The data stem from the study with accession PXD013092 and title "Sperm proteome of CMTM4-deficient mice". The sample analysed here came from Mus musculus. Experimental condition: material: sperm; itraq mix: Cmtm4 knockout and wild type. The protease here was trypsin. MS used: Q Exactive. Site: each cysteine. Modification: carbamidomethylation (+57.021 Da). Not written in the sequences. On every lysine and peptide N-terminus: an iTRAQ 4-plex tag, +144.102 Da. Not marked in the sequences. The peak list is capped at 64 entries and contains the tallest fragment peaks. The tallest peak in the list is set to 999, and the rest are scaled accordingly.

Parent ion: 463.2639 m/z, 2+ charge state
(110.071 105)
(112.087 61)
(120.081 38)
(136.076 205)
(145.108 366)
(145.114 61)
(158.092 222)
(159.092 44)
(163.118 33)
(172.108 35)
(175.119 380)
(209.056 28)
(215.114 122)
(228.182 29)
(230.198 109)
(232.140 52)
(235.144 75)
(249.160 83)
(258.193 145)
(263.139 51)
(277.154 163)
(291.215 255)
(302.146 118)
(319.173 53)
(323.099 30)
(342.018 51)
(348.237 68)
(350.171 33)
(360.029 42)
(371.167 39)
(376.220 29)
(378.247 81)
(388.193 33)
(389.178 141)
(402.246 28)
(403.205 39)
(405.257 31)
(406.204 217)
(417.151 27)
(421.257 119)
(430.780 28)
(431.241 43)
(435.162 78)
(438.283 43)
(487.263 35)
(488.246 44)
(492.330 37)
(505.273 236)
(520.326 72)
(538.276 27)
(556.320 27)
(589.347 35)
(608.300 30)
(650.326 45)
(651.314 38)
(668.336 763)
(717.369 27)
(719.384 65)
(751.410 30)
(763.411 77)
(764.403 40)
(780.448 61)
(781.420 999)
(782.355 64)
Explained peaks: imm. R-NH3 112.087, imm. Y 136.076, intact tag 145.108, y1-NH3+ 158.092, y1+ 175.119, y2-NH3+ 215.114, a1+ 230.198, y2+ 232.140, internal-YV-CO 235.144, b1+ 258.193, internal-YV 263.139, y3-NH3+ 302.146, y3+ 319.173, internal-YVS 350.171, y4-H2O+ 388.193, y4-NH3+ 389.178, y4+ 406.204, b2+ 421.257, y5-H2O+ 487.263, y5-NH3+ 488.246, a3+ 492.330, y5+ 505.273, b3+ 520.326, b4-H2O+ 589.347, y6-H2O+ 650.326, y6-NH3+ 651.314, y6+ 668.336, b6+ 751.410
Sequence: LYVSSGR
Confidence: high, 99%
Modifications: only the fixed ones | Molecular formula: C38[13C]3H68N11[15N]O12 | Precursor mass error: -2.0 ppm | Matched intensity: 57% | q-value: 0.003